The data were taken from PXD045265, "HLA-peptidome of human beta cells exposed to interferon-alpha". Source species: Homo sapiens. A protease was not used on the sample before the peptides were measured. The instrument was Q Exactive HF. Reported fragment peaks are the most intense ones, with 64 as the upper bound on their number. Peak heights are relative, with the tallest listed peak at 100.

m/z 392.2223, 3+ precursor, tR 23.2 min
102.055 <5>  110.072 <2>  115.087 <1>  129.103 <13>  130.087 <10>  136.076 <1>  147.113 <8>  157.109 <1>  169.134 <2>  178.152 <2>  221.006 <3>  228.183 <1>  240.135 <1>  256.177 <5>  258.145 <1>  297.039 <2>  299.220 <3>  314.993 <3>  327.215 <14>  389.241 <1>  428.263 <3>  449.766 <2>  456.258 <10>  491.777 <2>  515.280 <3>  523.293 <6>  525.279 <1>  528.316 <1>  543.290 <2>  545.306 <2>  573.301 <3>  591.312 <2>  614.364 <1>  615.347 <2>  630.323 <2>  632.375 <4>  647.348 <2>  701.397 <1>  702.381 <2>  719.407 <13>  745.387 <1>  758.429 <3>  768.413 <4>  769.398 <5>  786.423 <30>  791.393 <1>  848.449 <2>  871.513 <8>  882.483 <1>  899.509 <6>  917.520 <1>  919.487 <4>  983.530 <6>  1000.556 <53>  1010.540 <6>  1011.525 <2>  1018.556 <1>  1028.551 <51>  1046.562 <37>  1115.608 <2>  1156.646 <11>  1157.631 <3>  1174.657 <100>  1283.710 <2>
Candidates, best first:
* RVAESSRLEK | firm
Modifications: none | Chemical formula: C48H87N17O17 | Theoretical neutral mass: 1173.6466 Da | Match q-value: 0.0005 | From protein: RIMS-binding protein 2 (RIMBP2, O15034) | Location: 679-688
Assignments: 147.113 [y1] | 389.241 [y3] | 632.375 [y5] | 719.407 [y6] | 848.449 [y7] | 919.487 [y8] | 1018.556 [y9] | 256.177 [b2] | 327.215 [b3] | 456.258 [b4] | 543.290 [b5] | 630.323 [b6] | 786.423 [b7] | 899.509 [b8] | 1028.551 [b9] | 129.103 [y1-H2O] | 130.087 [y1-NH3] | 258.145 [y2-H2O] | 528.316 [y4-NH3] | 614.364 [y5-H2O] | 615.347 [y5-NH3] | 701.397 [y6-H2O] | 702.381 [y6-NH3] | 525.279 [b5-H2O] | 768.413 [b7-H2O] | 769.398 [b7-NH3] | 882.483 [b8-NH3] | 1010.540 [b9-H2O] | 1011.525 [b9-NH3] | 228.183 [a2] | 299.220 [a3] | 428.263 [a4] | 758.429 [a7] | 871.513 [a8] | 1000.556 [a9] | 1174.657 [parent] | 102.055 [immonium E]